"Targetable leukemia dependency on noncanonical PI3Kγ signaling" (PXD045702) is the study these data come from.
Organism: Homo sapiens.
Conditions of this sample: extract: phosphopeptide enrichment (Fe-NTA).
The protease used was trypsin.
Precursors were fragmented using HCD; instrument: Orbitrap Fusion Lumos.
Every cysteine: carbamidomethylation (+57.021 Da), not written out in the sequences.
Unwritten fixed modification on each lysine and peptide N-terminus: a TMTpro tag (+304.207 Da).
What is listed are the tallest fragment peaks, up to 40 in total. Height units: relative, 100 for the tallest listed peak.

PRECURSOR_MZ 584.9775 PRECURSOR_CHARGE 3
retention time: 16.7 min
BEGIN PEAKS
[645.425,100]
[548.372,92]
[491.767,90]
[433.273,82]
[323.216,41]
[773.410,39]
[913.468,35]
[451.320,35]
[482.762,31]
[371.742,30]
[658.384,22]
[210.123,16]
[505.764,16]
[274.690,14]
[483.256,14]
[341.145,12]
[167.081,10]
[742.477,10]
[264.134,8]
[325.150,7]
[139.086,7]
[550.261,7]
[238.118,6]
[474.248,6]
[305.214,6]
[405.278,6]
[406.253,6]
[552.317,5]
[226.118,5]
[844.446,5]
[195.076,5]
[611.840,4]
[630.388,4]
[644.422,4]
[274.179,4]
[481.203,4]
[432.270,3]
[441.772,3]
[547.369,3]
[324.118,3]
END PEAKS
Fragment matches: 226.118 int(PQ) | 274.690 y2^2 | 305.214 cleaved tag | 323.216 y3^2 | 341.145 int(PQD) | 371.742 y4^2 | 405.278 a1 | 406.253 y5-H3PO4^2 | 433.273 b1 | 441.772 y6-H3PO4^2 | 451.320 y1 | 548.372 y2 | 552.317 prec-H3PO4^3 | 611.840 y9-H3PO4^2 | 630.388 a3 | 645.425 y3 | 658.384 b3 | 742.477 y4 | 773.410 b4 | 844.446 b5 | 913.468 b6-H3PO4
Best hit: QPQDAS[+79.9663]PPPK
Certainty: secure
Close rivals: -
Mods: phosphorylation on S6 | Calculated monoisotopic mass: 1751.9104 Da | Error: +0.1 ppm | Species: Homo sapiens | Order taken from the database: P2-Q3